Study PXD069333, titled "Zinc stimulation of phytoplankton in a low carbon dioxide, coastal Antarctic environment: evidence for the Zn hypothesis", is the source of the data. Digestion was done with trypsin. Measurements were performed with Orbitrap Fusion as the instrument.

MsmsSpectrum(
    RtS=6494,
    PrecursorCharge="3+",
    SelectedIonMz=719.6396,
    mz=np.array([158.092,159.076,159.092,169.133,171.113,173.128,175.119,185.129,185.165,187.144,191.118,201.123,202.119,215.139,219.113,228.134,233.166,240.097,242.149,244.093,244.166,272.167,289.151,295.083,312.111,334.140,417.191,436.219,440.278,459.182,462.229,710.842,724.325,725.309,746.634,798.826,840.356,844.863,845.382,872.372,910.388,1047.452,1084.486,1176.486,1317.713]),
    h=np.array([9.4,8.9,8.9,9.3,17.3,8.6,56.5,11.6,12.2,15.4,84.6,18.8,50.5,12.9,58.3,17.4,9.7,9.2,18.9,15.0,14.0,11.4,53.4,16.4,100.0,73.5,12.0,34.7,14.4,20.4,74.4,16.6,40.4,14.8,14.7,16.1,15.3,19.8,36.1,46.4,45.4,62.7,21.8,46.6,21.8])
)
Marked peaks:
175.119,y1
462.229,y4
724.325,y6
910.388,y8
1047.452,y9
1176.486,y10
725.309,y12^2
798.826,y13^2
219.113,b2
334.140,b3
158.092,y1-NH3
191.118,a2
159.076,internal GT
228.134,internal AGV
244.093,internal DAG
Top hit: FADAGVM[Oxidation]C[Carbamidomethyl]IEHADFDGTER (confidence 0.99)
PTMs: oxidation on M7 and carbamidomethylation on C8 | Molecular formula: C90H133N25O33S2 | Calculated mass: 2155.8939 Da | Intensity explained: 48% | Stretches of unproven order: F1-A2, A4-V6, C8-I9, A12-D13, F14-D15, G16-E18